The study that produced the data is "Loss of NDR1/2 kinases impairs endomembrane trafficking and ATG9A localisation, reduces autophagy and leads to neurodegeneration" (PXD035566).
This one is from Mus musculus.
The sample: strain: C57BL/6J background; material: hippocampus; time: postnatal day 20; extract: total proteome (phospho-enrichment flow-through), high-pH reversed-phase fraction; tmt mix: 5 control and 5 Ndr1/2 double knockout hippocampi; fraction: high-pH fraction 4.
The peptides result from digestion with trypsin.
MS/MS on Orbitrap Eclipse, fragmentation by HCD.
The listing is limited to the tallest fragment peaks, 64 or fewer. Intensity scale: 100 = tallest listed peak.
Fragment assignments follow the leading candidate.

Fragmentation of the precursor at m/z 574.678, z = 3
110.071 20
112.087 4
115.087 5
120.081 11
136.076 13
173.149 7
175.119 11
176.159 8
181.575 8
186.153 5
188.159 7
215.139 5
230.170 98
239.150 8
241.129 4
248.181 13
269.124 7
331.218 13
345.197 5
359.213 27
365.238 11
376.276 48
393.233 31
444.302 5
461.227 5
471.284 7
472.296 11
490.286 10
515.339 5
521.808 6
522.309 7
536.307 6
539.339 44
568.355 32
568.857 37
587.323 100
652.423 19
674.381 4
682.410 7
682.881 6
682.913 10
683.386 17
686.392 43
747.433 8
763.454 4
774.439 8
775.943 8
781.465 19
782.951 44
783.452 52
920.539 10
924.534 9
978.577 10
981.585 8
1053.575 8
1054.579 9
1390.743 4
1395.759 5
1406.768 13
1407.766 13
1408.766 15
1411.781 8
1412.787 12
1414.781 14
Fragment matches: 587.323 [b3], 230.170 [intact tag], 376.276 [y1], 539.339 [y2], 686.392 [b4], 568.857 [y7^2+ M+1], 568.355 [y7^2+], 359.213 [b1], 781.465 [y4], 652.423 [y3], 331.218 [a1], 136.076 [imm Y], 472.296 [b2], 682.913 [y9^2+ M+1], 920.539 [y5-17], 1054.579 [b7-17 M+1], 924.534 [b6-17], 1053.575 [b7-17], 682.410 [y9^2+], 522.309 [y2-17], 471.284 [b6^2+], 444.302 [a2], 112.087 [imm R-17], 763.454 [y4-18]
Rank 1: [+229.1629]-ELDVVREIYK[+229.1629]
P(correct): 99%
Lower-ranked matches: none found
Modifications: a TMT 6/10/11-plex tag on the N-terminus and a TMT 6/10/11-plex tag on K10; Matched intensity: 56%; Source protein: Formin-like protein 2 (Fmnl2, A2APV2); Residues: 433-442; Species: Mus musculus; Precursor neutral mass: 1721.012 Da; Order not shown by the fragments: V5-R6